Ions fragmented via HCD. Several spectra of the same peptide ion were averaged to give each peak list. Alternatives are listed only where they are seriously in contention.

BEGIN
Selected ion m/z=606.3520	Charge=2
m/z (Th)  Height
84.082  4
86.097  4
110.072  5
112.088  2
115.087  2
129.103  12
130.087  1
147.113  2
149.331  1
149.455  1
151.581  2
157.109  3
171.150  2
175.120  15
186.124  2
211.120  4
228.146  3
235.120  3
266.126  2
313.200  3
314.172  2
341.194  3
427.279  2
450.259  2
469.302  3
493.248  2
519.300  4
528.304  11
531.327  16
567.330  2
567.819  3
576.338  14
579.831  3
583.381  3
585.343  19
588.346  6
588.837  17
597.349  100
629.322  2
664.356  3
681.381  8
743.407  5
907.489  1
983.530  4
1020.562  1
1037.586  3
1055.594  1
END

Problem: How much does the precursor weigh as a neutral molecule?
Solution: 1210.689 Da, i.e. (m/z − 1.00728) × 2.

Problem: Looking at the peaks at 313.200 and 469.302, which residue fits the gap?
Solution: Spacing 156.102 -> arginine (R), residue mass 156.101.

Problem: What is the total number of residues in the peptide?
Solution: 11 residues long.

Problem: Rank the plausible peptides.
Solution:
  GVRRPDGSVIR | very high, 99%

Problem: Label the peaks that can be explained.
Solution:
597.349	p-H2O 2+
531.327	y5
175.120	y1
129.103	a2
528.304	y9 2+
681.381	b6
743.407	y7
86.097	imm. L/I
519.300	b10 2+
313.200	b3
664.356	b6-NH3
1037.586	b10
157.109	y1-H2O
341.194	b6 2+
469.302	b4
112.088	imm. R-NH3
450.259	y8 2+
629.322	y6-NH3
1020.562	b10-NH3

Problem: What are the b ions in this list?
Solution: b3, b4, b6 and b10.